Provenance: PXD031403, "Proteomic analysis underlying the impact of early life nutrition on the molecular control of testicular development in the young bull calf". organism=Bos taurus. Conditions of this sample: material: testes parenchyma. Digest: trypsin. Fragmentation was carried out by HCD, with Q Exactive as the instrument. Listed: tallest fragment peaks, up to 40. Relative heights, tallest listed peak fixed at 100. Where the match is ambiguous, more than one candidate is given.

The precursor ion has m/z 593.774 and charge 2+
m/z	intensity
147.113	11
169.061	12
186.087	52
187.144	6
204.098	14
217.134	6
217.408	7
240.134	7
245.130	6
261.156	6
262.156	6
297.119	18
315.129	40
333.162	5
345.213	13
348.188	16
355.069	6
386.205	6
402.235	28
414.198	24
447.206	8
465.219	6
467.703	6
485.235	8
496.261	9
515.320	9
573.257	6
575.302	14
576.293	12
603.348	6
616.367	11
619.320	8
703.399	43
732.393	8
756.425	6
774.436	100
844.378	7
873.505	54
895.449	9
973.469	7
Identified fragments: y2 262.156; y5 603.348; y6 732.393; y7 895.449
Leading candidate: GSM[+15.9949]YEELVSR
Conf.: 90%
Calculated monoisotopic mass: 1185.5336 Da
Share of listed intensity explained: 5%
Cleavages seen: 4 of 9
Organism: Bos taurus
Measured neutral mass: 1185.533 Da